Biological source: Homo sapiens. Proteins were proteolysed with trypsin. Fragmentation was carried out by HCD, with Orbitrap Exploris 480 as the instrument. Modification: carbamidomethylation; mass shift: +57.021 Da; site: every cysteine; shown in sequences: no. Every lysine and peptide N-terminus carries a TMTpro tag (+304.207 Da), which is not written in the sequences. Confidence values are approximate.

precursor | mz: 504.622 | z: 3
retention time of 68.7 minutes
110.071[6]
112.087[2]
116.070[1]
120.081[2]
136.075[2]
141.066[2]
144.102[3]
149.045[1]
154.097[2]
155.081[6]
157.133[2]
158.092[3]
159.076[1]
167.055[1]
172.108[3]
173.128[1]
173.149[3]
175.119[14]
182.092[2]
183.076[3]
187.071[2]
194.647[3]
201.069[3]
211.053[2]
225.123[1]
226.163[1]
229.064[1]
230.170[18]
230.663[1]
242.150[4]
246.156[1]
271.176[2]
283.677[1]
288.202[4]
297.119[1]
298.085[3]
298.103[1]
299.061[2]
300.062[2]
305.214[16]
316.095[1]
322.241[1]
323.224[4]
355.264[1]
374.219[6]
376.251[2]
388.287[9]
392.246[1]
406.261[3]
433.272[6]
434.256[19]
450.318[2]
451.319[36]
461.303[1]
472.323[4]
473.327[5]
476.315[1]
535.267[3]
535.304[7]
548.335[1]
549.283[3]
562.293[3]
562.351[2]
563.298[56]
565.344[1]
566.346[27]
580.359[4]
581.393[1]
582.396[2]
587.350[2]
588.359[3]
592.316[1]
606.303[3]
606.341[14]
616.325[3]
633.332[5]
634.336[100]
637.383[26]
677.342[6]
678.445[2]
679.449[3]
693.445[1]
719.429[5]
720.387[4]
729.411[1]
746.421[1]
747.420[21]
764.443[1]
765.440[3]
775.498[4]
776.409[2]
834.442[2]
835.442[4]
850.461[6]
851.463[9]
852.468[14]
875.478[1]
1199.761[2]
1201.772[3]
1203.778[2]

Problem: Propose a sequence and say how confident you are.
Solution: EEALQADK - firm, 99%

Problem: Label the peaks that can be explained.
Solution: 451.319 [y1], 226.163 [y1++], 566.346 [y2], 283.677 [y2++], 637.383 [y3], 765.440 [y4], 434.256 [b1], 563.298 [b2], 634.336 [b3], 747.420 [b4], 875.478 [b5], 548.335 [y2-H2O], 374.219 [y4-H2O++], 616.325 [b3-H2O], 729.411 [b4-H2O], 406.261 [a1], 535.304 [a2], 606.341 [a3], 719.429 [a4], 159.076 [internal AD-CO], 187.071 [internal AD], 242.150 [internal LQ], 305.214 [tag ion]

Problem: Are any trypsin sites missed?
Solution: The peptide contains none.